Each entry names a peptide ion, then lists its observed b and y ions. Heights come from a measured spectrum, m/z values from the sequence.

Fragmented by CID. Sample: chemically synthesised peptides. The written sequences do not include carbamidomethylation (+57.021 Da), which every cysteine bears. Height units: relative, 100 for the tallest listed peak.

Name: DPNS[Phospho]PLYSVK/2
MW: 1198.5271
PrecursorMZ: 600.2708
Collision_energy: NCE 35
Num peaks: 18
213.087 6 b2
246.181 7 y2
327.130 5 b3
333.213 58 y3
353.710 3 y6²⁺
437.210 6 y7²⁺
494.128 39 b4
496.277 38 y4
542.757 100 y9²⁺
591.181 67 b5
609.361 3 y5
704.265 12 b6
706.413 68 y6
867.328 29 b7
873.412 20 y7
954.360 5 b8
987.455 9 y8
1053.429 8 b9